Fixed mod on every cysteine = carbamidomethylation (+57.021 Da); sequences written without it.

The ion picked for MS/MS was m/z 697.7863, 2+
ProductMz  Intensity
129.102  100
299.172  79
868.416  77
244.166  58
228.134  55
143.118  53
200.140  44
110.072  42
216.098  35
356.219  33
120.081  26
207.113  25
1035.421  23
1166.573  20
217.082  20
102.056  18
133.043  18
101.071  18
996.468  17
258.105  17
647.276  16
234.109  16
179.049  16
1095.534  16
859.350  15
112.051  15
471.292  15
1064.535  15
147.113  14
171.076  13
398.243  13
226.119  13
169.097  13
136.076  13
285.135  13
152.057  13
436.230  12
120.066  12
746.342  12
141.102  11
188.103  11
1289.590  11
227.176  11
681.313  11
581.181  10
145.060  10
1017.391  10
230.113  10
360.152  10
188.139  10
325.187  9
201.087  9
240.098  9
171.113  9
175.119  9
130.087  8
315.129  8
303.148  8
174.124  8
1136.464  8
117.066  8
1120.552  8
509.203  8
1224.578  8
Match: GSNTCEVHFENT
Conf.: firm
Molecular formula: C56H83N17O23S
Calculated mass: 1393.5568 Da
Bonds covered: 7 of 11
Protein's organism: Mus musculus
Cleavage: one end was not made by the enzyme
Explained peaks: {"y1-H2O": 102.056, "immonium H": 110.072, "a2": 117.066, "y1": 120.066, "immonium F": 120.081, "immonium C(cam)": 133.043, "b2": 145.060, "y2-H2O": 216.098, "y2-NH3": 217.082, "y2": 234.109, "b4": 360.152, "y8-H2O++": 509.203, "y5": 647.276, "y6": 746.342, "y8": 1035.421, "y9": 1136.464}

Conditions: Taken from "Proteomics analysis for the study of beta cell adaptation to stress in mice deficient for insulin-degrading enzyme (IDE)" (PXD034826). The sample under study is from Mus musculus. The study asks how deficiency of insulin-degrading enzyme (IDE) affects protein homeostasis and the unfolded protein response in pancreatic beta cells. Islets from three IDE knockout and three wild-type non-obese diabetic (NOD) mice were compared by label-free proteomics, each sample injected three times. Sample conditions: strain: NOD; material: pancreatic islets. Proteolysis: trypsin. Run on timsTOF. Fragments with a clear isotope pattern were recalculated as singly charged ions.